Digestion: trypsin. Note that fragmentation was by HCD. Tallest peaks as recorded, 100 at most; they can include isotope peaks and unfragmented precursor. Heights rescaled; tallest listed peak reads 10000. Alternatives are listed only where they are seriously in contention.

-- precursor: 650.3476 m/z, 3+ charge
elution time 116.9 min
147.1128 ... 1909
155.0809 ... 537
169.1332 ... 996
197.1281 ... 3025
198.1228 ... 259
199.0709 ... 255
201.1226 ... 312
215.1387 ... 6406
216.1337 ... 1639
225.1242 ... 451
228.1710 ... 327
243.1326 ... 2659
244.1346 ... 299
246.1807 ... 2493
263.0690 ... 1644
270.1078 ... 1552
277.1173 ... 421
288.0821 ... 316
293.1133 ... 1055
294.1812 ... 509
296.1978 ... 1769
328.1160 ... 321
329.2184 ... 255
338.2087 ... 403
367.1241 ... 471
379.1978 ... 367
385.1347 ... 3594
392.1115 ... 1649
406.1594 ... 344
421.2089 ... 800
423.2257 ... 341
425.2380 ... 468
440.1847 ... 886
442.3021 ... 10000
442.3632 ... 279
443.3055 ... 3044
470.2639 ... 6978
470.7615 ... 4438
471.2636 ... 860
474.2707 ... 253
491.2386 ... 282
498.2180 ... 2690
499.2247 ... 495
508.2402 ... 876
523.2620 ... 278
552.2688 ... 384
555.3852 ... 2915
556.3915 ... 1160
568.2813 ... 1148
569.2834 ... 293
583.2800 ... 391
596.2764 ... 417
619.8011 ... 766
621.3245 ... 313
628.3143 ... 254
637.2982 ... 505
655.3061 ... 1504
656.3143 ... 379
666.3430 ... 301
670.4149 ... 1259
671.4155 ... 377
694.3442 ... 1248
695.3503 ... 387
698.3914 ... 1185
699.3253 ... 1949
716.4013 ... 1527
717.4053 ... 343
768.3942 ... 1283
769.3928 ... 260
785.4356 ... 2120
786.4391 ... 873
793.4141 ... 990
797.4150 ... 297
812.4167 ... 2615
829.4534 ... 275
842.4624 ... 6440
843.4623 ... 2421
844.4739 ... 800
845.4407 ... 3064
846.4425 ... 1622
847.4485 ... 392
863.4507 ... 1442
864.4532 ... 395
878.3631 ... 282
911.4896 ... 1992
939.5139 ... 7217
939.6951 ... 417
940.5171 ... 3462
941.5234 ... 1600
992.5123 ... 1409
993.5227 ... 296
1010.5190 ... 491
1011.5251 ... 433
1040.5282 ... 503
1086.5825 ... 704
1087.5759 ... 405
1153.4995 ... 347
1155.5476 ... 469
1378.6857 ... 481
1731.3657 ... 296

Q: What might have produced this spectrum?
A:
1. ELLSKYEFPGDDIPVVK: secure, 99%

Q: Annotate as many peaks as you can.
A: 147.1128 y1, 155.0809 internal-PG, 169.1332 internal-PV-28, 197.1281 internal-PV, 198.1228 internal-SK-18, 201.1226 internal-LS, 215.1387 a2, 216.1337 internal-SK, 225.1242 b2-18, 228.1710 y2-18, 243.1326 b2, 244.1346 b2 M+1, 246.1807 y2, 270.1078 internal-PGD, 277.1173 internal-EF, 288.0821 internal-GDD, 293.1133 internal-YE, 296.1978 internal-PVV, 329.2184 internal-LSK, 338.2087 b3-18, 379.1978 internal-SKY, 385.1347 internal-PGDD, 421.2089 internal-KYE, 423.2257 b7-18^2, 425.2380 b4-18, 440.1847 internal-YEF, 442.3021 y4, 443.3055 y4 M+1, 470.2639 y9^2, 470.7615 y9^2 M+1, 471.2636 y9^2 M+2, 498.2180 internal-PGDDI, 499.2247 internal-PGDDI M+1, 508.2402 internal-SKYE, 555.3852 y5, 556.3915 y5 M+1, 670.4149 y6, 671.4155 y6 M+1, 716.4013 b6-18, 717.4053 b6-18 M+1, 785.4356 y7, 786.4391 y7 M+1, 797.4150 y14^2, 842.4624 y8, 843.4623 y8 M+1, 845.4407 b7-18, 846.4425 b7-18 M+1, 847.4485 b7-18 M+2, 863.4507 b7, 864.4532 b7 M+1, 939.5139 y9, 940.5171 y9 M+1, 941.5234 y9 M+2, 992.5123 b8-18, 993.5227 b8-18 M+1, 1010.5190 b8, 1011.5251 b8 M+1, 1086.5825 y10, 1378.6857 y12